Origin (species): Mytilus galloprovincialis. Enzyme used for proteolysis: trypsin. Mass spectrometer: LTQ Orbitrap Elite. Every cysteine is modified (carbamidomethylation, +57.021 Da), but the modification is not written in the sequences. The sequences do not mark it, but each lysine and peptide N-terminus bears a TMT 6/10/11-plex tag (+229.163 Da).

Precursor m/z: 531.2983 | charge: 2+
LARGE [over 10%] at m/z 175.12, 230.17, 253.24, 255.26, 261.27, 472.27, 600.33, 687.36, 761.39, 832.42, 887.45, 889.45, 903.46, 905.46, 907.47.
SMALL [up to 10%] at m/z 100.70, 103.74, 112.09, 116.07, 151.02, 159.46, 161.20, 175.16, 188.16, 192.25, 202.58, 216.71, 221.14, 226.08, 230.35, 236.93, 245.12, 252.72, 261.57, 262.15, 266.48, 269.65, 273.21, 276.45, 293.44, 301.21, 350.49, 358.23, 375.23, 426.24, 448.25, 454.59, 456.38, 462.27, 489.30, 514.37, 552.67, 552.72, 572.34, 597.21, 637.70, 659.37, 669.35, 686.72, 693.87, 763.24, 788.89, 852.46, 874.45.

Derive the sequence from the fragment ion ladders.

The precursor has m/z 531.2983 and charge 2+, which gives a neutral mass of 1060.582 Da.

y series, C-terminal end first, starting from the mass of water plus a proton (19.018):
y1 175.12: +156.10 = R
y2 262.15: +87.03 = S
y3 375.23: +113.08 = L/I
y4 462.27: +87.04 = S
y? 761.39: +299.12 = residues not identified by this step
MH+ minus the last y ion: 300.20 = A with the terminal +229.16

b series read N-terminus first; origin at a proton (1.007):
b1 301.21: +300.20 = A with the terminal +229.16
b2 358.23: +57.02 = G
b3 472.27: +114.04 = N
b4 600.33: +128.06 = Q
b5 687.36: +87.03 = S
Step from the last b ion to MH+ less water: 356.22 = residues not identified by this step

matched_peptide = AGNQSLSR; calculated_mass = 1060.583 Da. The ladders do not distinguish L from I.

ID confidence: 99%
Peak labels:
112.09: imm(R-NH3)
175.12: y1
230.17: tag ion
245.12: y2-NH3
262.15: y2
273.21: a1
301.21: b1
358.23: b2
375.23: y3
462.27: y4
472.27: b3
572.34: a4
600.33: b4
659.37: a5
669.35: b5-H2O
687.36: b5
761.39: y7